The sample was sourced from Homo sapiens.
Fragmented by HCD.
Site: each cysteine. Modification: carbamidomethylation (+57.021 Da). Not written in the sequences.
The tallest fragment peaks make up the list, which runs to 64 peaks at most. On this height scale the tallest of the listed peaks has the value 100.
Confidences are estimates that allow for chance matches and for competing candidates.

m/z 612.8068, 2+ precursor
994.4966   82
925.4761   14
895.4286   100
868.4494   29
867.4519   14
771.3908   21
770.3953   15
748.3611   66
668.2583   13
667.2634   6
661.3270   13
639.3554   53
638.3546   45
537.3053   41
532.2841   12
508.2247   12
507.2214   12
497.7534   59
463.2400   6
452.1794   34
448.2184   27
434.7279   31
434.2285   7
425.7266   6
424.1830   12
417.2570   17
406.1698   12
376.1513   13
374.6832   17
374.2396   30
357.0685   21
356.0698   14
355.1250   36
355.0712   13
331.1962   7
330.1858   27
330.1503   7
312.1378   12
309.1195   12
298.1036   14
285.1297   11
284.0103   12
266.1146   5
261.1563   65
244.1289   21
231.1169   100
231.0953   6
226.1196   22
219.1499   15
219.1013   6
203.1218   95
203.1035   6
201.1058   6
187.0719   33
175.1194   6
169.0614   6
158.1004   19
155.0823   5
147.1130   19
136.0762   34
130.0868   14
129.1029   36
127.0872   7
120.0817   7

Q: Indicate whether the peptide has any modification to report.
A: The answer is no.

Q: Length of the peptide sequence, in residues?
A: Length: 10 residues.

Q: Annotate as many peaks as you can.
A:
120.08: F immonium
175.12: y1
203.12: a2
231.12: b2
244.13: int DK
330.19: b3
374.68: y6^2+
417.26: y3
448.22: y7^2+
497.75: y8^2+
532.28: y4
661.33: y5
748.36: y6
895.43: y7
994.50: y8

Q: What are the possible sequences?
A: MVVFSEDKNR (prob. 99%)